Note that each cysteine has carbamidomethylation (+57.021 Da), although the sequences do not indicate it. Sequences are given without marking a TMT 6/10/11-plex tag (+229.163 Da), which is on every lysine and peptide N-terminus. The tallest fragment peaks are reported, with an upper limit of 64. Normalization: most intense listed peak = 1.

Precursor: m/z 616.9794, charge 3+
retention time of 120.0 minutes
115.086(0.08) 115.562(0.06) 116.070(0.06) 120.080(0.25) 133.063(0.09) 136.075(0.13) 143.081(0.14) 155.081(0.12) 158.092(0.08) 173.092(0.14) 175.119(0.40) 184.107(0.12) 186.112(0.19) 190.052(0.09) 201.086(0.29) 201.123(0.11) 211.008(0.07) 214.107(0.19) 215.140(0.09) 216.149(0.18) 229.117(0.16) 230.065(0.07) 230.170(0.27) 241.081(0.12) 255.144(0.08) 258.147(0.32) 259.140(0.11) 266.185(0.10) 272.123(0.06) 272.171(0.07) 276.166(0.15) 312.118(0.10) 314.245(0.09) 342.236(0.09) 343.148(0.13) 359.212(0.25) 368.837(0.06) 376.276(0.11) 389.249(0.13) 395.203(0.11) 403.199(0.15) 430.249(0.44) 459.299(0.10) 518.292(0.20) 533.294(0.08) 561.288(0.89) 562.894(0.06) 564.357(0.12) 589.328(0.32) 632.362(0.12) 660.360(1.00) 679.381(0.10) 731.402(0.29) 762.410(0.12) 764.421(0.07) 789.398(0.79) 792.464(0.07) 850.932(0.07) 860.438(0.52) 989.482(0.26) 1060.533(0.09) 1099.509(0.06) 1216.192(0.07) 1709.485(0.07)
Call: EAMVQ[+0.9840]AEEAAAEITR, probability 98%
Mods: deamidation on Q5
Elemental formula: C74[13C]4H130N19[15N]O29S
Mass error: +1.4 ppm
Bonds covered: 13 of 14
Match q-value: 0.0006
Precursor neutral mass: 1847.916 Da
Stretches of unproven order: none
Peak labels:
- internal AA-CO, 115.086
- internal AA, 143.081
- y1-NH3, 158.092
- internal Q[+0.9840]A-CO, 173.092
- y1, 175.119
- internal Q[+0.9840]A, 201.086
- internal VQ[+0.9840]-CO, 201.123
- internal IT, 215.140
- internal VQ[+0.9840], 229.117
- whole tag, 230.170
- y2-NH3, 259.140
- internal EAA, 272.123
- y2, 276.166
- b1, 359.212
- y3, 389.249
- b2, 430.249
- y4, 518.292
- a3, 533.294
- b3, 561.288
- y5, 589.328
- a4, 632.362
- b4, 660.360
- y7, 731.402
- b5, 789.398
- b6, 860.438
- b7, 989.482
- y10, 1060.533

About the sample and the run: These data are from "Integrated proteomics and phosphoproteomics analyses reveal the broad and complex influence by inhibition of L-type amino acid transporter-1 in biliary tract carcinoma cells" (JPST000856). In terms of species, the sample is from Homo sapiens. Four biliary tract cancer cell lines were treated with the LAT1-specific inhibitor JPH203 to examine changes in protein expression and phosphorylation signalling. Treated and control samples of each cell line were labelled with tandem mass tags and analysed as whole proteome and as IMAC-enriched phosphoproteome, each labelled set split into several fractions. Recorded for this sample: strain: KKU-213; material: biliary tract cancer cells; extract: whole proteome. Protease: trypsin. Spectrometer: Q Exactive.